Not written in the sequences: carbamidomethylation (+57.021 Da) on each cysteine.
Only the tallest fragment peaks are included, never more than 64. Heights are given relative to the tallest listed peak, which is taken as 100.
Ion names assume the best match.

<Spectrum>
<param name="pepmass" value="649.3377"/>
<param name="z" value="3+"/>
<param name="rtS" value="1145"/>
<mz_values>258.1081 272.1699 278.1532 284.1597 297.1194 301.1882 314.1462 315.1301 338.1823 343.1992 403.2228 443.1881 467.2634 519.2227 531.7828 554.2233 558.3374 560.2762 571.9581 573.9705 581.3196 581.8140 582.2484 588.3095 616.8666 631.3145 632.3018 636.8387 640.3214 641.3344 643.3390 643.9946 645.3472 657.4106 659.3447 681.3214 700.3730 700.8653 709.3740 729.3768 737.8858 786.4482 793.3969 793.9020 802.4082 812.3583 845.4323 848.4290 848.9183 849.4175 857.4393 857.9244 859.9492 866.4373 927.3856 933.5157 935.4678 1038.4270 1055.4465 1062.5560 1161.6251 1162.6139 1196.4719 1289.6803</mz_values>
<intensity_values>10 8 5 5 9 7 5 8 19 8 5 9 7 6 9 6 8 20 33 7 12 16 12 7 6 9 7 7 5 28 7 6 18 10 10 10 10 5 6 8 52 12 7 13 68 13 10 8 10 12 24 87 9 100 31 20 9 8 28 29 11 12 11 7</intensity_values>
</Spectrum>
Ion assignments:
y_3 +GPK: 301.1882
y_5 +TR: 558.3374
y_6 +V: 657.4106
y_7 +E: 786.4482
y_8 +F: 933.5157
y_8(2+): 467.2634
y_9 +E: 1062.5560
y_9(2+): 531.7828
y_10 +V: 1161.6251
y_10(2+): 581.3196
y_11 +Q: 1289.6803
y_11(2+): 645.3472
y_12(2+) +Q: 709.3740
y_13(2+) +G: 737.8858
y_14(2+) +E: 802.4082
y_15(2+) +Q: 866.4373
b_3 +TLQ: 343.1992
y_3-NH3: 284.1597
y_11-NH3(2+): 636.8387
y_12-H2O(2+): 700.3730
y_12-NH3(2+): 700.8653
y_13-NH3(2+): 729.3768
y_14-H2O(2+): 793.3969
y_14-NH3(2+): 793.9020
y_15-H2O(2+): 857.4393
y_15-NH3(2+): 857.9244
parent-H2O(3+): 643.3390
QE internal: 258.1081
QEG-H2O internal: 297.1194
GQQ internal: 314.1462
QEG internal: 315.1301
QEGQ internal: 443.1881
Possible peptides: {"TLQEGQQVEFEVTRGPK": 0.99}
Modifications: none
Mass error: +0.4 ppm
Protein: Cold-shock protein (cspB, Q9ZFK8)
Residues: 40-56
Species: Myxococcus xanthus
Observed mass: 1944.991 Da
Order taken from the database: T1-L2, T13-R14, G15-K17

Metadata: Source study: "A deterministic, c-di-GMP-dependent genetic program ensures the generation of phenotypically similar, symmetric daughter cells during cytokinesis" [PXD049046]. Source organism: Myxococcus xanthus. Sample conditions: material: cells; treatment: biotin 100 µM and cephalexin 35 µg/ml; time: 4 h; medium: 1% CTT liquid medium; extract: streptavidin enrichment of biotinylated proteins, on-bead tryptic digest. Digestion was done with trypsin. Fragment spectra were generated by HCD and measured on Orbitrap Exploris 480.